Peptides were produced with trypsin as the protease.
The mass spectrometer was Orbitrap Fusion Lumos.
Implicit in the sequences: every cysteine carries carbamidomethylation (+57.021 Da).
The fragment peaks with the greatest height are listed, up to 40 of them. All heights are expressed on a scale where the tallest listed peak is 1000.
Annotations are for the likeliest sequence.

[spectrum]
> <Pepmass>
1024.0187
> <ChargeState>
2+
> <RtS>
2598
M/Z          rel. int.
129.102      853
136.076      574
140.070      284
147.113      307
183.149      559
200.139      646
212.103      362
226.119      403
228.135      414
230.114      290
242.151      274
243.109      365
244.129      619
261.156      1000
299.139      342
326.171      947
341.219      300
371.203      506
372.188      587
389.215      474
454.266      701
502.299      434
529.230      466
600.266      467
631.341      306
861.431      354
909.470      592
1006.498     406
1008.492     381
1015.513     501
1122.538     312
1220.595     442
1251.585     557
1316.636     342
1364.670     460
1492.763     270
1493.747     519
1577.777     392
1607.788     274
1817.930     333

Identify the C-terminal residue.
Residue: lysine (K).

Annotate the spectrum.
[(147.11, "y1 +K"), (261.16, "y2 +N"), (389.22, "y3 +Q"), (502.30, "y4 +I"), (631.34, "y5 +E"), (861.43, "y7 +TE"), (1008.49, "y8 +F"), (1122.54, "y9 +N"), (1251.59, "y10 +E"), (1364.67, "y11 +L"), (1492.76, "y12 +K"), (1607.79, "y13 +D"), (1817.93, "y15 +PI"), (909.47, "y15^2"), (230.11, "b2 +QT"), (129.10, "y1-18"), (244.13, "y2-17"), (371.20, "y3-18"), (372.19, "y3-17"), (212.10, "b2-18"), (1015.51, "precursor-17^2"), (242.15, "int(IQ)"), (243.11, "int(QN)"), (326.17, "int(PID)"), (454.27, "int(PIDK)")]

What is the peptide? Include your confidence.
1. QTPIDKLENFTEEIQNK | 99%